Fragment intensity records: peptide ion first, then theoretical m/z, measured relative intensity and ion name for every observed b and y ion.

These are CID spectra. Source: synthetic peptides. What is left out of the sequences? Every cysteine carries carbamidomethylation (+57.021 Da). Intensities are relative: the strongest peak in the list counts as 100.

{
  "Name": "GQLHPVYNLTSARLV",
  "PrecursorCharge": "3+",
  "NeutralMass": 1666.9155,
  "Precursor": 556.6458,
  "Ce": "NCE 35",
  "peaks": [[186.0873, 1, "b2"], [267.1452, 1, "b5^2"], [323.6978, 8, "y6^2"], [380.2398, 2, "y7^2"], [387.2714, 5, "y3"], [398.2110, 3, "b7^2"], [436.2303, 4, "b4"], [437.2613, 2, "y8^2"], [455.2325, 11, "b8^2"], [458.3085, 24, "y4"], [511.7745, 76, "b9^2"], [518.7929, 10, "y9^2"], [533.2831, 8, "b5"], [545.3406, 100, "y5"], [562.2984, 2, "b10^2"], [605.8144, 8, "b11^2"], [616.8535, 2, "y11^2"], [632.3515, 5, "b6"], [641.3329, 3, "b12^2"], [646.3882, 36, "y6"], [685.3830, 3, "y12^2"], [719.3835, 6, "b13^2"], [741.9250, 4, "y13^2"], [759.4723, 2, "y7"], [775.9255, 11, "b14^2"], [795.4148, 4, "b7"], [909.4577, 6, "b8"], [1022.5418, 4, "b9"]]
}

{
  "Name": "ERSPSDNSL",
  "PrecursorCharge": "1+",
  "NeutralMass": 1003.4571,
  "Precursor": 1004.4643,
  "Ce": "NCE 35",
  "peaks": [[286.1510, 2, "b2"], [373.1830, 3, "b3"], [557.2678, 1, "b5"], [632.2886, 4, "y6"], [672.2947, 100, "b6"], [719.3206, 3, "y7"], [786.3376, 3, "b7"], [873.3697, 9, "b8"], [875.4218, 35, "y8"]]
}

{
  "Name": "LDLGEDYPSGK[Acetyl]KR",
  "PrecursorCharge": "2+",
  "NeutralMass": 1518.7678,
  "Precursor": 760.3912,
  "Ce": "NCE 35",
  "peaks": [[229.1183, 1, "b2"], [303.2139, 3, "y2"], [342.2024, 2, "b3"], [357.7165, 2, "y6^2"], [399.2238, 2, "b4"], [439.2481, 11, "y7^2"], [473.3195, 2, "y3"], [496.7616, 3, "y8^2"], [528.2664, 5, "b5"], [530.3409, 8, "y4"], [561.2829, 7, "y9^2"], [589.7936, 25, "y10^2"], [617.3729, 7, "y5"], [643.2933, 27, "b6"], [646.3357, 98, "y11^2"], [703.8492, 8, "y12^2"], [714.4257, 100, "y6"], [806.3567, 10, "b7"], [877.4890, 85, "y7"], [992.5160, 27, "y8"], [1121.5586, 5, "y9"], [1178.5801, 9, "y10"], [1217.5685, 2, "b11"], [1291.6641, 1, "y11"], [1345.6635, 2, "b12"]]
}

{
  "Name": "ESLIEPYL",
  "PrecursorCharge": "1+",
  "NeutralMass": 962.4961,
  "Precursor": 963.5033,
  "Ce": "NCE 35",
  "peaks": [[295.1652, 13, "y2"], [330.1660, 3, "b3"], [392.2180, 100, "y3"], [443.2500, 7, "b4"], [521.2606, 34, "y4"], [572.2926, 75, "b5"], [634.3447, 8, "y5"], [669.3454, 7, "b6"], [747.4287, 8, "y6"], [832.4087, 62, "b7"]]
}

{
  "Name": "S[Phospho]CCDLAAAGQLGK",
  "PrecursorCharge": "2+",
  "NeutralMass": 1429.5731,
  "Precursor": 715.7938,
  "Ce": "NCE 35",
  "peaks": [[204.1343, 4, "y2"], [317.2183, 18, "y3"], [328.0363, 6, "b2"], [414.7505, 1, "y9^2"], [445.2769, 10, "y4"], [472.2640, 2, "y10^2"], [488.0669, 9, "b3"], [502.2984, 93, "y5"], [552.2793, 4, "y11^2"], [573.3355, 80, "y6"], [603.0939, 13, "b4"], [632.2947, 5, "y12^2"], [644.3726, 100, "y7"], [787.2150, 3, "b6"], [828.4938, 16, "y9"], [858.2522, 13, "b7"], [929.2893, 12, "b8"], [943.5208, 23, "y10"], [986.3107, 1, "b9"], [1103.5514, 12, "y11"], [1114.3693, 9, "b10"], [1227.4534, 13, "b11"], [1284.4749, 6, "b12"]]
}

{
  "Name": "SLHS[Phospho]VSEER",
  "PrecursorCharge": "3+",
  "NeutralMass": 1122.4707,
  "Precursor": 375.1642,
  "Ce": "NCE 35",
  "peaks": [[152.5844, 2, "y2^2"], [169.5948, 3, "b3^2"], [175.1190, 45, "y1"], [201.1234, 18, "b2"], [217.1057, 13, "y3^2"], [253.0940, 3, "b4^2"], [260.6217, 36, "y4^2"], [302.6282, 11, "b5^2"], [304.1616, 67, "y2"], [310.1559, 12, "y5^2"], [338.1823, 30, "b3"], [346.1442, 50, "b6^2"], [393.6551, 6, "y6^2"], [410.6655, 6, "b7^2"], [433.2041, 100, "y3"], [462.1846, 38, "y7^2"], [475.1868, 15, "b8^2"], [505.1806, 8, "b4"], [518.7266, 14, "y8^2"], [520.2361, 45, "y4"], [604.2491, 4, "b5"], [691.2811, 3, "b6"]]
}

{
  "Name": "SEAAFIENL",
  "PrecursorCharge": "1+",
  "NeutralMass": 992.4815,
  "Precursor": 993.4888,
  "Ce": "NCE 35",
  "peaks": [[288.1190, 3, "b3"], [359.1561, 5, "b4"], [375.1874, 8, "y3"], [488.2715, 100, "y4"], [506.2245, 25, "b5"], [619.3086, 83, "b6"], [635.3399, 39, "y5"], [706.3770, 18, "y6"], [748.3512, 81, "b7"], [777.4141, 27, "y7"], [862.3941, 74, "b8"]]
}

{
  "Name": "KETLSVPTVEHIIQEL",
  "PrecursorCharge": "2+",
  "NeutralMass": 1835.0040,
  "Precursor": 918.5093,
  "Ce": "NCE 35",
  "peaks": [[359.1925, 2, "b3"], [389.2031, 4, "y3"], [472.2766, 3, "b4"], [502.2871, 3, "y4"], [541.2980, 2, "y9^2"], [542.7979, 2, "b10^2"], [559.3086, 4, "b5"], [611.3273, 7, "b11^2"], [615.3712, 2, "y5"], [658.3770, 43, "b6"], [667.8694, 10, "b12^2"], [724.4114, 7, "b13^2"], [752.4301, 13, "y6"], [755.4298, 3, "b7"], [788.4407, 22, "b14^2"], [852.9620, 44, "b15^2"], [854.4618, 6, "y15^2"], [856.4775, 3, "b8"], [881.4727, 12, "y7"], [955.5459, 10, "b9"], [980.5411, 4, "y8"], [1081.5887, 3, "y9"], [1084.5885, 10, "b10"], [1178.6416, 100, "y10"], [1221.6473, 7, "b11"], [1277.7100, 10, "y11"], [1334.7314, 20, "b12"], [1364.7421, 10, "y12"], [1447.8156, 21, "b13"], [1477.8260, 2, "y13"], [1578.8738, 4, "y14"], [1707.9164, 2, "y15"]]
}

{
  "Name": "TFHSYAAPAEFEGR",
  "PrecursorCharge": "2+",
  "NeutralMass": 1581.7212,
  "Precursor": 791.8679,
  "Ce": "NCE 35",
  "peaks": [[232.1404, 1, "y2"], [361.1830, 1, "y3"], [386.1823, 17, "b3"], [473.2143, 10, "b4"], [473.7245, 3, "b9^2"], [508.2514, 9, "y4"], [636.2776, 15, "b5"], [637.2940, 8, "y5"], [667.8098, 73, "y12^2"], [676.3013, 7, "b12^2"], [707.3148, 35, "b6"], [708.3311, 19, "y6"], [741.3441, 3, "y13^2"], [778.3519, 40, "b7"], [805.3839, 100, "y7"], [875.4046, 1, "b8"], [876.4210, 64, "y8"], [946.4418, 2, "b9"], [947.4581, 67, "y9"], [1075.4844, 6, "b10"], [1110.5215, 37, "y10"], [1197.5535, 53, "y11"], [1222.5527, 1, "b11"], [1334.6124, 2, "y12"], [1351.5953, 3, "b12"]]
}

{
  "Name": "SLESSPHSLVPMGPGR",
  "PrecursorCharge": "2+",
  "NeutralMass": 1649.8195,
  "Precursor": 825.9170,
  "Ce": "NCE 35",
  "peaks": [[329.1932, 5, "y3"], [330.1660, 3, "b3"], [386.2146, 6, "y4"], [413.1905, 2, "b8^2"], [417.1980, 3, "b4"], [457.2498, 2, "y9^2"], [469.7325, 3, "b9^2"], [504.2300, 6, "b5"], [517.2551, 9, "y5"], [519.2667, 1, "b10^2"], [525.7793, 4, "y10^2"], [574.3057, 10, "y11^2"], [601.2828, 3, "b6"], [614.3079, 100, "y6"], [617.8217, 6, "y12^2"], [633.3134, 1, "b12^2"], [661.3377, 13, "y13^2"], [710.3505, 4, "b14^2"], [713.3763, 22, "y7"], [725.8590, 6, "y14^2"], [738.3417, 8, "b7"], [782.4011, 37, "y15^2"], [913.4924, 12, "y9"], [938.4578, 13, "b9"], [1037.5262, 68, "b10"], [1050.5513, 6, "y10"], [1134.5790, 8, "b11"], [1147.6041, 33, "y11"], [1234.6361, 1, "y12"], [1265.6195, 4, "b12"], [1321.6681, 5, "y13"], [1322.6409, 3, "b13"], [1450.7107, 1, "y14"], [1476.7151, 4, "b15"]]
}